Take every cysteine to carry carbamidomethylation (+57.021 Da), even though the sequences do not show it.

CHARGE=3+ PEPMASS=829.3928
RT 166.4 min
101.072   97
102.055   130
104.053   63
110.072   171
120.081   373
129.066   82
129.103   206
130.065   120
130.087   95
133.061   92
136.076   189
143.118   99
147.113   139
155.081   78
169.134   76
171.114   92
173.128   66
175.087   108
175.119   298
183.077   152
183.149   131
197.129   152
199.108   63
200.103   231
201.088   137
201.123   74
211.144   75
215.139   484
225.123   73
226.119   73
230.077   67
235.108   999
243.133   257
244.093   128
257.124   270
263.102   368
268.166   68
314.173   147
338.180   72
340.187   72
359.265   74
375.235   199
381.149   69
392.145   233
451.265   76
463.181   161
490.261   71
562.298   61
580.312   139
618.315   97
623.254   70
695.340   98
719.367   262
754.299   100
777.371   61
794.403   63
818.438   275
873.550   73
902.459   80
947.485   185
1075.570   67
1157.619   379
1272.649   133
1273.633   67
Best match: DFEALMNQHQDPLEVTQDVTR, probability 99%
Molecular formula: C105H164N30O38S
Theoretical neutral mass: 2485.1544 Da
Error: +0.9 ppm
Share of listed intensity explained: 65%
Cleavages seen: 12 of 20
Protein: Angiopoietin-1 receptor (TEK, Q02763)
Taxon: Homo sapiens
Stretches of unproven order: D1-F2, L5-Q10, P12-L13, V19-T20
Ion assignments: {"235.108": "a2", "215.139": "int LE-CO", "1157.619": "y10", "120.081": "F immonium", "263.102": "b2", "175.119": "y1", "818.438": "y7", "719.367": "y6", "243.133": "int LE", "392.145": "b3", "375.235": "y3", "947.485": "y8", "110.072": "H immonium", "463.181": "b4", "183.077": "int EA-H2O", "314.173": "int EAL", "201.088": "int EA", "1272.649": "y11", "183.149": "int PL-CO", "102.055": "E immonium", "244.093": "int QD", "618.315": "y5", "101.072": "Q immonium", "211.144": "int PL", "201.123": "int VT", "225.123": "int LE-H2O", "340.187": "int PLE", "490.261": "y4", "381.149": "int HQD", "173.128": "int VT-CO", "104.053": "M immonium"}

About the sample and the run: The biological source of the sample is Homo sapiens. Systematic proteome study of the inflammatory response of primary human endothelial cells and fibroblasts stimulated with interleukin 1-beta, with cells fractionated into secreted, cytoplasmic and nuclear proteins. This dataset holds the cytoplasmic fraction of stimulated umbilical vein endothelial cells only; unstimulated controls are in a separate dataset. Sample conditions: strain: HUVEC (primary human umbilical vein endothelial cells); material: endothelial cells; treatment: interleukin 1-beta; extract: cytoplasmic fraction; method: Q Exactive, data-dependent acquisition, label-free. The peptides result from digestion with trypsin. The technique used to fragment the peptides was HCD.